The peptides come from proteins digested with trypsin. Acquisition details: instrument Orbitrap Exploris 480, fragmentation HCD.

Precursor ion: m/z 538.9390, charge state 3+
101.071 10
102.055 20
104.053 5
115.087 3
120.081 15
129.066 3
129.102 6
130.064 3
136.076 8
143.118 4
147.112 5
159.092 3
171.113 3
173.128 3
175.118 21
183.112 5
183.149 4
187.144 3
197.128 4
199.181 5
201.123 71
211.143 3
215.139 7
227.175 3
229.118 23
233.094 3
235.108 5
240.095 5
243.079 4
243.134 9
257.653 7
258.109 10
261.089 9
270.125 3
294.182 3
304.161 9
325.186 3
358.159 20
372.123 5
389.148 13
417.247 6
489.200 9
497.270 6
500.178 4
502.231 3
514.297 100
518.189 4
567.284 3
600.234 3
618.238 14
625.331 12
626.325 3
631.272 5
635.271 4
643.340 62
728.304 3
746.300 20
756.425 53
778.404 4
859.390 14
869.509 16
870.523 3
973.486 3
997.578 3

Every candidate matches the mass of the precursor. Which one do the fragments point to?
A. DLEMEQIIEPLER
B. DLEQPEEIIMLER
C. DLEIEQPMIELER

A, that is, DLEMEQIIEPLER. For the b and y ions, the match counts are 14 for A, 5 for B and 5 for C.

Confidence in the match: very strong, 99%
Annotation:
175.118 y1 +R
304.161 y2 +E
417.247 y3 +L
514.297 y4 +P
257.653 y4 2+
643.340 y5 +E
756.425 y6 +I
869.509 y7 +I
229.118 b2 +DL
358.159 b3 +E
489.200 b4 +M
618.238 b5 +E
746.300 b6 +Q
859.390 b7 +I
497.270 y4-NH3
625.331 y5-H2O
600.234 b5-H2O
201.123 a2
183.149 internal PL-CO
199.181 internal II-CO
211.143 internal PL
215.139 internal LE-CO
227.175 internal II
233.094 internal EM-CO
243.079 internal EM-H2O
243.134 internal LE
258.109 internal EQ
261.089 internal EM
389.148 internal MEQ
502.231 internal MEQI
518.189 internal EMEQ
101.071 imm Q
102.055 imm E
104.053 imm M